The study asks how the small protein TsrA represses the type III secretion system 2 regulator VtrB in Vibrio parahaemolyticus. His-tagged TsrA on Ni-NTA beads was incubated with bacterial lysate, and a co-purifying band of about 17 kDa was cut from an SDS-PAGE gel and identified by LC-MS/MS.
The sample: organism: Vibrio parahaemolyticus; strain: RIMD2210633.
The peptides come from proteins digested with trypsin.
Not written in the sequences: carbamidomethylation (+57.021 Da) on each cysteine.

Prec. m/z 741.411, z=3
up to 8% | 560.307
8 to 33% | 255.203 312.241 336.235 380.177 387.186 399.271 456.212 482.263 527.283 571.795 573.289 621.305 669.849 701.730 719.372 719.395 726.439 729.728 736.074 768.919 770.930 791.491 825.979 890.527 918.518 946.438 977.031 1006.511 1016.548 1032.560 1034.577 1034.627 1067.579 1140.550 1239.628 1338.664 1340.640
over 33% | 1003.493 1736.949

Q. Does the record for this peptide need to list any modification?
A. The answer is no.

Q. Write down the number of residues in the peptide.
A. 23 residues long.

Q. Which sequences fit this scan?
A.
1. ASIDVSLVVVVHGGGASNISANR (0.99)

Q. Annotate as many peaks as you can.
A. 387.186 is b4; 560.307 is y5; 573.289 is b6; 669.849 is y14++; 719.372 is y15++; 768.919 is y16++; 918.518 is y19++; 1003.493 is y11; 1032.560 is y21++; 1067.579 is y22-NH3++; 1140.550 is y12; 1239.628 is y13; 1338.664 is y14; 1736.949 is y18